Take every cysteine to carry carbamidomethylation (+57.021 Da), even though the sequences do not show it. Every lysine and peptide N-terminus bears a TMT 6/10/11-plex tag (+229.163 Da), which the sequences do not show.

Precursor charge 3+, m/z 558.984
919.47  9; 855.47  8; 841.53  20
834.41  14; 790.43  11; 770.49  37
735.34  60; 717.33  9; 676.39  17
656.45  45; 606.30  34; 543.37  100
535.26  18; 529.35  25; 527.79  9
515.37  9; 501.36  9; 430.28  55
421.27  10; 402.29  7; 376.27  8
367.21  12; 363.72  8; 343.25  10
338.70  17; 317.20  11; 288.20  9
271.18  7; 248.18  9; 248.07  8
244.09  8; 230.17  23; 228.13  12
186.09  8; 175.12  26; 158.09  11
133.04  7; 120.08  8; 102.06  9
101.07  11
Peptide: SLLINAVEASCIR
ID confidence: 99%
PTMs: only the fixed ones
Elemental formula: C69[13C]4H128N19[15N]O22S
Theoretical neutral mass: 1673.9337 Da
Share of listed intensity explained: 74%
Bonds covered: 11 of 12
Neutral mass: 1673.930 Da
Order taken from the database: S10-C11
Peaks accounted for:
| m/z | ion |
|---|---|
| 175.12 | y1 |
| 288.20 | y2 |
| 535.26 | y4 |
| 606.30 | y5 |
| 735.34 | y6 |
| 834.41 | y7 |
| 317.20 | b1 |
| 430.28 | b2 |
| 543.37 | b3 |
| 656.45 | b4 |
| 770.49 | b5 |
| 841.53 | b6 |
| 158.09 | y1-NH3 |
| 271.18 | y2-NH3 |
| 717.33 | y6-H2O |
| 402.29 | a2 |
| 515.37 | a3 |
| 186.09 | internal-NA |
| 228.13 | internal-IN |
| 248.07 | internal-SC |
| 102.06 | imm E |
| 133.04 | imm C(cam) |
| 230.17 | whole tag |

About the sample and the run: The sample was taken from Mus musculus. The sample: material: CD4+ T cell blasts; extract: streptavidin affinity purification; mixed: p110δ-AviTag vs control pull-down, unstimulated vs TCR-stimulated. Enzymatic digestion was performed using trypsin. Acquired on Q Exactive Plus with HCD.